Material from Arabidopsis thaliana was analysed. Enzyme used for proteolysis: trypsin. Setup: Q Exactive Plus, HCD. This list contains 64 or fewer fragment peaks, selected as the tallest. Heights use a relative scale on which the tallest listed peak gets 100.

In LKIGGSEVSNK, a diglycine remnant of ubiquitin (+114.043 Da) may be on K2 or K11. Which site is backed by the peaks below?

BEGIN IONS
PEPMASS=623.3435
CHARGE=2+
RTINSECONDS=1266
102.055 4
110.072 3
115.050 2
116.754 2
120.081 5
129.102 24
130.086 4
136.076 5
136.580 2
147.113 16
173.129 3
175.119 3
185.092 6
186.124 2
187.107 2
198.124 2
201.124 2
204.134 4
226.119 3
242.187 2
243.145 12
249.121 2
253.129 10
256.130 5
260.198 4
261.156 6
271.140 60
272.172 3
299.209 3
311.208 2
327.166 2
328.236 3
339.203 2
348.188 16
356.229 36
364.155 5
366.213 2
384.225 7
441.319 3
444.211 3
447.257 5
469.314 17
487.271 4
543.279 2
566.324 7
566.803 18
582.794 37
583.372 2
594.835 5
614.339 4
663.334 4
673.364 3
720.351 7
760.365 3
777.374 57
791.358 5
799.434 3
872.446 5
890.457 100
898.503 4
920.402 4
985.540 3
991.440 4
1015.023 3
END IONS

K2 accounts for y3 at 348.188, b2 at 356.229 and y9 at 890.457, which K11 cannot do. The site turns out to be K2: LK[GG]IGGSEVSNK.

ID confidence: near certain
Ions assigned: 147.113 (y1), 261.156 (y2), 348.188 (y3), 447.257 (y4), 663.334 (y6), 720.351 (y7), 777.374 (y8), 890.457 (y9), 566.803 (y10(2+)), 356.229 (b2), 469.314 (b3), 799.434 (b7), 898.503 (b8), 985.540 (b9), 129.102 (y1-H2O), 130.086 (y1-NH3), 243.145 (y2-H2O), 872.446 (y9-H2O), 339.203 (b2-NH3), 328.236 (a2), 441.319 (a3), 614.339 (parent-H2O(2+)), 115.050 (GG internal), 187.107 (VS internal), 102.055 (imm(E))